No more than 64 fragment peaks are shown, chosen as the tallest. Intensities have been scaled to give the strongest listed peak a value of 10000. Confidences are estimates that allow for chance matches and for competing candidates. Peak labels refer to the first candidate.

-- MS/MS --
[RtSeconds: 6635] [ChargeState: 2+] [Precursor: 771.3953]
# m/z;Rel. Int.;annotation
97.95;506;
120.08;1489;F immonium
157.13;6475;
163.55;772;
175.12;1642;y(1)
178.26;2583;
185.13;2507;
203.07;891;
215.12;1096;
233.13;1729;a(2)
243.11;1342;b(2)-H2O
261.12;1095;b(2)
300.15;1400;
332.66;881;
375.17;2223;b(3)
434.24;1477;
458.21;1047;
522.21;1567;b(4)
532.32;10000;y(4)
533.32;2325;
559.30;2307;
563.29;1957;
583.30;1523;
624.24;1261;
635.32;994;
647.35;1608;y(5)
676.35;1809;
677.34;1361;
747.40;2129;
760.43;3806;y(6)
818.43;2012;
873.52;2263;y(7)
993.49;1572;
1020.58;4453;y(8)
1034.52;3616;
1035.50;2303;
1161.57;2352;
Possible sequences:
* (+42.01)-AFNM(+15.99)FILDPIFR (0.85)
* none of these (0.15)
PTMs: acetylation on the N-terminus and oxidation on M4; Molecular formula: C74H108N16O18S; Monoisotopic mass: 1540.7748 Da; Bonds covered: 8 of 11; Residues whose order the peaks leave open: A1-F2, P9-F11

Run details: Recorded for this sample: organism: Saccharomyces cerevisiae. Proteins were digested with trypsin. Tandem mass spectra were obtained by HCD.